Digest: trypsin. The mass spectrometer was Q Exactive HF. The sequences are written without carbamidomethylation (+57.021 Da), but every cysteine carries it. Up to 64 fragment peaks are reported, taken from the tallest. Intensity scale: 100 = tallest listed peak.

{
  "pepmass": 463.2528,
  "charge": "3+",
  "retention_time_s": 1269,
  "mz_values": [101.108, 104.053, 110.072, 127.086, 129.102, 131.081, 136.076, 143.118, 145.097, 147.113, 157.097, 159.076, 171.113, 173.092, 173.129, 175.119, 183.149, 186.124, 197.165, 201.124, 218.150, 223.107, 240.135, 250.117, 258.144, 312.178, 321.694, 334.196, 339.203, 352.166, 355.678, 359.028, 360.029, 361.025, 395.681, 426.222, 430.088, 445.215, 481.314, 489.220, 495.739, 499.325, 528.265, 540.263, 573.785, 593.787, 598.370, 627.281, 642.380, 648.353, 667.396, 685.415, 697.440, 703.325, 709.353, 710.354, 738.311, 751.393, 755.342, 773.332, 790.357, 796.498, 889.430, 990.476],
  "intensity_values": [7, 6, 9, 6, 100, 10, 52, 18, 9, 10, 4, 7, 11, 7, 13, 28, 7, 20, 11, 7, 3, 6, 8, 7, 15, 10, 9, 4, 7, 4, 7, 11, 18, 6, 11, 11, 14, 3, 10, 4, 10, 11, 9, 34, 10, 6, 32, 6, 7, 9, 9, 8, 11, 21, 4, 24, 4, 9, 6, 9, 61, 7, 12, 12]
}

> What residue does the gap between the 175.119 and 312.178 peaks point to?
The distance between the peaks is 137.059, which fits the residue mass of histidine (H), 137.059.

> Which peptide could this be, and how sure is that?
{"KIGVTVSYNNHR": "very strong"}

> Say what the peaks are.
{"y1": 175.119, "y2": 312.178, "y3": 426.222, "y4": 540.263, "y5": 703.325, "y5^2+": 352.166, "y6": 790.357, "y6^2+": 395.681, "y7": 889.430, "y7^2+": 445.215, "y8": 990.476, "y8^2+": 495.739, "y10^2+": 573.785, "b5": 499.325, "b7": 685.415, "y6-NH3": 773.332, "b5-H2O": 481.314, "a1": 101.108, "int(GVT-H2O)": 240.135, "int(GVT)": 258.144, "H immonium": 110.072, "Y immonium": 136.076}

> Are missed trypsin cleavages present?
1 found, after K1.

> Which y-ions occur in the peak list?
y1, y2, y3, y4, y5, y6, y7, y8 and y10.

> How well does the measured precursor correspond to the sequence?
Calc. m/z 463.2529, error -0.2 ppm.